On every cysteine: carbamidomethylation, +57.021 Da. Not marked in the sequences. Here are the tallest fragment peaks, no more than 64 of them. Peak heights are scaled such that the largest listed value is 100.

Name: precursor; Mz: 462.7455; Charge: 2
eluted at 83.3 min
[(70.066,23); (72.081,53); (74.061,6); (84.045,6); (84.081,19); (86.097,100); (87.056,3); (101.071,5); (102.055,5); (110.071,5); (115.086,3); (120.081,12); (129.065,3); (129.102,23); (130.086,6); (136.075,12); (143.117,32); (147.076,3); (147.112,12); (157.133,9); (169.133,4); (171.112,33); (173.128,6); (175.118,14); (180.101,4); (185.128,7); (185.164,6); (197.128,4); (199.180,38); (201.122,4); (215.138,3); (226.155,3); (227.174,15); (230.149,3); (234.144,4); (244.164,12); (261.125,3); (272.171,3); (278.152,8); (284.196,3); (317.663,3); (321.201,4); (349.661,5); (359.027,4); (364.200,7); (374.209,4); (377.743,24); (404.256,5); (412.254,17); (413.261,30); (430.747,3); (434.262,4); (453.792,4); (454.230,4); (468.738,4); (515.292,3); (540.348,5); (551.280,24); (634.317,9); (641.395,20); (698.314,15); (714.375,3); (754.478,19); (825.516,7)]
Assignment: LIM[Oxidation]PGYSK (prob. 99%)
Mods: oxidation on M3 | Theoretical neutral mass: 923.4786 Da | Share of listed intensity explained: 43% | Residues whose order the peaks leave open: G5-Y6
Peak annotations: y1 = 147.11 | y2 = 234.14 | y4 = 454.23 | y5 = 551.28 | y6 = 698.31 | y6²⁺ = 349.66 | b2 = 227.17 | b3 = 374.21 | y1-H2O = 129.10 | y1-NH3 = 130.09 | y6-CH4SO = 634.32 | y6-CH4SO²⁺ = 317.66 | b7-CH4SO = 714.38 | a2 = 199.18 | p-CH4SO²⁺ = 430.75 | immonium P = 70.07 | immonium K-NH3 = 84.08 | immonium L/I = 86.10 | immonium Y = 136.08

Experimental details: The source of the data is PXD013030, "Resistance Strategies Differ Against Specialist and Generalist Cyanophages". Sample conditions: organism: Synechococcus; treatment: cyanophage infection. The protease used was trypsin. Fragmentation: HCD; instrument: Q Exactive.